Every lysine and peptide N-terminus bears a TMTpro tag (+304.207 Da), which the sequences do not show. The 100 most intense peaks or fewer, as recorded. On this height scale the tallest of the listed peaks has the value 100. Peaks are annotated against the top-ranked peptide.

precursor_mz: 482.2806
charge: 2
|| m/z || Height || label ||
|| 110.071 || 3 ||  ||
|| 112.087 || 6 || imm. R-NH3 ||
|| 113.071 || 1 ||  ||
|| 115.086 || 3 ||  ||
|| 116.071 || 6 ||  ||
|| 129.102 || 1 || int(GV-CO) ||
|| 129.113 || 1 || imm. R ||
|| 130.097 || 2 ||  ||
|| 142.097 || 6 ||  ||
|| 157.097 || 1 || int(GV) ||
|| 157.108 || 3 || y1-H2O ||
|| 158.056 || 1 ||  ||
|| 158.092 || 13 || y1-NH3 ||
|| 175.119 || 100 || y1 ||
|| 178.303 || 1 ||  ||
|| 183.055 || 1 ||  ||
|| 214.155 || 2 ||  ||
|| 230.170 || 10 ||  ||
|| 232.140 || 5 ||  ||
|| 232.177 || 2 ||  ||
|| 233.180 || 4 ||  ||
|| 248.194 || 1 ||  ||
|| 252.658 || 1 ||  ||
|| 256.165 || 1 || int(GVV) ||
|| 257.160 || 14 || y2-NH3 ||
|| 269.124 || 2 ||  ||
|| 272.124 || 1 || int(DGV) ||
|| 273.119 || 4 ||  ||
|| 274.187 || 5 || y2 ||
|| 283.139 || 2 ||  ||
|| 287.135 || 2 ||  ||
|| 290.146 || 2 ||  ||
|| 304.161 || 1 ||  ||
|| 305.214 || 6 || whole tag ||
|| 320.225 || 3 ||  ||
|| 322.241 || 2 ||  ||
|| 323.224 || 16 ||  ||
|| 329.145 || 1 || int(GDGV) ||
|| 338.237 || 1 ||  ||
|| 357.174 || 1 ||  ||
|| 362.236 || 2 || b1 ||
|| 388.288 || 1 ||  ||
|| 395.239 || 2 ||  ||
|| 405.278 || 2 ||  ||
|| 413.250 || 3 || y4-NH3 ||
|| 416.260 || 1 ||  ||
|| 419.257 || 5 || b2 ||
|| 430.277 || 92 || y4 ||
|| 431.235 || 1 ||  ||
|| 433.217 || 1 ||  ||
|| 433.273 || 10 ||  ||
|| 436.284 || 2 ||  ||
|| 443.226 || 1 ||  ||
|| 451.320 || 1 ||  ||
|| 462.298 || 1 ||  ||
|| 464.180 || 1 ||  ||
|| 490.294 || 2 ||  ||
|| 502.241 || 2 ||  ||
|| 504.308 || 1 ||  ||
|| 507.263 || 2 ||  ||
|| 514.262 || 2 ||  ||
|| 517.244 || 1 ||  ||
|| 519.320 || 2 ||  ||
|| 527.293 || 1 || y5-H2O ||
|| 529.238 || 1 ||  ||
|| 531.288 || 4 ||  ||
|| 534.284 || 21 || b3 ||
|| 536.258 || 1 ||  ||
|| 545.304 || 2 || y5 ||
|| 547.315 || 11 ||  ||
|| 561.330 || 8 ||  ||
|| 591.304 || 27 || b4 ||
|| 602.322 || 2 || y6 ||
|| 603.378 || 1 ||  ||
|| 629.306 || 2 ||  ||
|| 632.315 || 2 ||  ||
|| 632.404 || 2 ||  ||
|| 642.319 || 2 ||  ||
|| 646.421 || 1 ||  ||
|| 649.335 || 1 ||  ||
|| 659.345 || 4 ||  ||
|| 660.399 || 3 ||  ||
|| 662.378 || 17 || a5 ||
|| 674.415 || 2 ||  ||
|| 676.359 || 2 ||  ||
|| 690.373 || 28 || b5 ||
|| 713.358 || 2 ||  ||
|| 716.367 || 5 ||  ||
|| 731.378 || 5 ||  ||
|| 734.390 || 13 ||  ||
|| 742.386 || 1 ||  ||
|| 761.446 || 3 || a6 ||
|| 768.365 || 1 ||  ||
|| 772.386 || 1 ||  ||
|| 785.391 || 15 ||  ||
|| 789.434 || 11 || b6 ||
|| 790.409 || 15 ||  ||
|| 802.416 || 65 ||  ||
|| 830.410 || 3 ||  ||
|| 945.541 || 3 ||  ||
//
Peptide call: GGDGVVR - near certain
Calculated mass: 962.5470 Da; Cleavages seen: 6 of 6; Species: Mus musculus; Neutral mass: 962.547 Da; Residues whose order the peaks leave open: none

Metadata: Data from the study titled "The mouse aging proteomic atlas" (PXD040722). Sample species: Mus musculus. Recorded for this sample: strain: C57BL/6J; genotype: wild type; mixed in run: ages 6, 15, 24 and 30 months. Proteolysis: trypsin. Recorded on Orbitrap Fusion Lumos.